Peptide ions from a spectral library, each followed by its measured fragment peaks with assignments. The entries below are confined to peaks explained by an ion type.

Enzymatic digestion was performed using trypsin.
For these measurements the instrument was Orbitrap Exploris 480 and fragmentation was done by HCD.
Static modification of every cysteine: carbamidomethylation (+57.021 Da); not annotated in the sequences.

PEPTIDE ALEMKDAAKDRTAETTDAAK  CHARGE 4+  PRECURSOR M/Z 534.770
102.055;33 "Imm-E"
129.102;100 "y1-H2O"
130.086;12 "y1-NH3"
147.113;23 "y1"
157.133;81 "a2"
185.128;21 "b2"
200.140;6 "y2-H2O"
218.149;5 "y2"
289.186;13 "y3"
483.581;7 "y14+++"
483.916;9 "y14+++ iso1"
517.011;18 "y19++++"
517.261;17 "y19++++ iso1"
530.268;13 "prec-H2O++++"
530.514;11 "prec-NH3++++"
532.274;5 "y10++"
564.623;15 "y16+++"
589.787;7 "y11++"
606.306;5 "y6"
608.304;27 "y17+++"
616.637;6 "b17+++"
645.314;67 "y12-NH3++"
651.316;51 "y18+++"
653.839;8 "y12++"
688.334;6 "b6"
689.014;17 "y19+++"
689.347;26 "y13++"
724.869;10 "y14++"
773.380;5 "y15-H2O++"
782.389;23 "y15++"
846.429;11 "y16++"
924.437;5 "b17++"
Match confidence: 99%

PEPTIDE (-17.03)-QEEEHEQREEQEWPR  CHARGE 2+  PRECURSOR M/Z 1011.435
102.055;6 "Imm-E"
110.071;7 "Imm-H"
112.087;5 "Imm-R-NH3"
157.108;4 "y1-H2O"
159.091;23 "Imm-W"
175.118;19 "y1"
255.144;18 "y2-NH3"
272.171;22 "y2"
441.224;4 "y3-NH3"
458.249;45 "y3"
629.303;14 "y9++"
636.220;10 "b5"
715.351;21 "y5"
762.351;50 "y11++"
765.266;21 "b6"
782.810;16 "b12++"
826.873;25 "y12++"
844.398;11 "y6"
875.847;10 "b13++"
891.399;21 "y13++"
955.420;5 "y7-H2O"
973.437;8 "y7"
1002.438;24 "prec-H2O++"
1002.920;100 "prec-NH3++"
1049.412;6 "b8"
1240.564;6 "y9-NH3"
1257.581;15 "y9"
1307.517;16 "b10"
1369.625;5 "y10-NH3"
1564.614;31 "b12"
1750.710;13 "b13"
Match confidence: 99%

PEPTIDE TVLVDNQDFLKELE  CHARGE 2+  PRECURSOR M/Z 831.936
101.071;10 "Imm-Q"
102.055;7 "Imm-E"
120.081;13 "Imm-F"
148.060;18 "y1"
173.128;91 "a2"
201.123;100 "b2"
243.132;6 "y2-H2O"
261.144;14 "y2"
314.207;52 "b3"
328.185;6 "internal-LVD"
413.275;8 "b4"
518.282;27 "y4"
778.434;6 "y6"
893.452;9 "y7"
1135.562;11 "y9"
1250.588;30 "y10"
1349.653;19 "y11"
1402.717;9 "b12"
1403.721;9 "b12 iso1"
1462.741;17 "y12"
Match confidence: 99%

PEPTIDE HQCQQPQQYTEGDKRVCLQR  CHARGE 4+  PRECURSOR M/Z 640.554
101.071;26 "Imm-Q"
102.055;13 "Imm-E"
110.071;17 "Imm-H"
133.043;3 "Imm-C(cam)"
136.075;15 "Imm-Y"
175.119;10 "y1"
198.123;5 "internal-QP-CO"
226.118;38 "internal-QP"
249.097;4 "b2-NH3"
257.124;3 "internal-QQ"
266.124;15 "b2"
277.610;20 "b4++"
289.096;4 "internal-QC"
333.126;8 "b5-NH3++"
341.639;17 "b5++"
354.177;18 "internal-QQP"
390.166;9 "b6++"
408.145;4 "b3-H2O"
417.154;4 "internal-QCQ"
426.154;11 "b3"
445.681;4 "b7-NH3++"
454.194;7 "b7++"
454.569;5 "y11+++"
480.281;58 "y7++"
508.922;6 "y12+++"
518.224;9 "b8++"
554.213;34 "b4"
566.305;17 "y9++"
599.755;4 "b9++"
626.647;47 "y15+++"
630.827;19 "y10++"
672.841;4 "y11-NH3++"
681.350;71 "y11++"
753.874;4 "y12-H2O++"
754.375;7 "y12-NH3++"
762.882;100 "y12++"
817.906;12 "y13-H2O++"
818.400;36 "y13-NH3++"
826.911;97 "y13++"
882.428;17 "y14-NH3++"
890.357;3 "b7-NH3"
890.942;19 "y14++"
907.384;13 "b7"
930.956;11 "y15-NH3++"
939.467;55 "y15++"
959.558;5 "y7"
1035.441;7 "b8"
Match confidence: 99%